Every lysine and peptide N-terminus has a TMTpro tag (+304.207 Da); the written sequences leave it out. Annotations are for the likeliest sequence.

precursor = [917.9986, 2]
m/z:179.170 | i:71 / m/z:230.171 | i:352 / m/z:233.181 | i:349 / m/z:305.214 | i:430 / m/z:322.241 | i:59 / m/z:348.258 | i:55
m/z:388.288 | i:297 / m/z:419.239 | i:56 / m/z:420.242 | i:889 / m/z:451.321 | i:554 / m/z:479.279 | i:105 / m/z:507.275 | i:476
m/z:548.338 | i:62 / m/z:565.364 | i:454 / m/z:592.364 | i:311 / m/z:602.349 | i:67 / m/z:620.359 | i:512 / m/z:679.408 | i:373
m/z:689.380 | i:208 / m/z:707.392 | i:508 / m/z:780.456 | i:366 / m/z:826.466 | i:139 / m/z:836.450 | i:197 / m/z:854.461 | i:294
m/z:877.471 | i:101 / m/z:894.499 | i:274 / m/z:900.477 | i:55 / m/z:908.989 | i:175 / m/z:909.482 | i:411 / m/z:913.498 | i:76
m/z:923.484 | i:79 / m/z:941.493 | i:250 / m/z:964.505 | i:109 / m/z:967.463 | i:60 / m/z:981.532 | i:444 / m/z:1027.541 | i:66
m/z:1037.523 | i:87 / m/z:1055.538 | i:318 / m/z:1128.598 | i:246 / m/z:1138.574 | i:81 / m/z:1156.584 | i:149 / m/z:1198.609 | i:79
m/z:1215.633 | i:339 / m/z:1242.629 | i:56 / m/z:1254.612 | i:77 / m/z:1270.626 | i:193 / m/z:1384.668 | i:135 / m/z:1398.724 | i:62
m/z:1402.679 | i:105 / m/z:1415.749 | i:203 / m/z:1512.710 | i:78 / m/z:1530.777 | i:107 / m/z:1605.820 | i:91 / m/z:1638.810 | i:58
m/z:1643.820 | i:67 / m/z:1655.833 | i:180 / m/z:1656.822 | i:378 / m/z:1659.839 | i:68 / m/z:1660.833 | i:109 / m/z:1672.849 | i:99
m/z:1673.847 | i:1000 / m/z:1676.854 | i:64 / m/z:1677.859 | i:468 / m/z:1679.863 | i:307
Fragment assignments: 451.321 is y_1 +K, 565.364 is y_2 +N, 679.408 is y_3 +N, 780.456 is y_4 +T, 894.499 is y_5 +N, 981.532 is y_6 +S, 1128.598 is y_7 +F, 1215.633 is y_8 +S, 1415.749 is y_10 +SL, 420.242 is b_1 +D, 507.275 is b_2 +S, 620.359 is b_3 +L, 707.392 is b_4 +S, 854.461 is b_5 +F, 941.493 is b_6 +S, 1055.538 is b_7 +N, 1156.584 is b_8 +T, 1270.626 is b_9 +N, 1384.668 is b_10 +N, 548.338 is y_2-NH3, 877.471 is y_5-NH3, 964.505 is y_6-NH3, 1198.609 is y_8-NH3, 1398.724 is y_10-NH3, 602.349 is b_3-H2O, 689.380 is b_4-H2O, 836.450 is b_5-H2O, 923.484 is b_6-H2O, 1037.523 is b_7-H2O, 1138.574 is b_8-H2O, 479.279 is a_2, 592.364 is a_3, 826.466 is a_5, 913.498 is a_6, 1027.541 is a_7, 1242.629 is a_9, 908.989 is prec-H2O^2, 909.482 is prec-NH3^2, 305.214 is cleaved tag
Match: DSLSFSNTNNK [99%]
Mods: only the fixed ones; Source protein: Complement C1q subcomponent subunit A (C1qa, P98086); Position in protein: 185-195; Protein's organism: Mus musculus; Neutral mass: 1833.983 Da; Stretches of unproven order: none

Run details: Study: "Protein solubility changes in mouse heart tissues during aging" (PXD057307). Derived from Mus musculus. The study examines how protein solubility changes in mouse heart tissue with aging, profiling soluble and insoluble protein fractions. Samples from different ages were labeled with 18-plex TMT, pooled and fractionated, so each run holds all conditions. Sample details: material: heart tissue; fraction: 40. Peptides were generated by digestion with trypsin. Instrument: Q Exactive HF (fragmentation by HCD).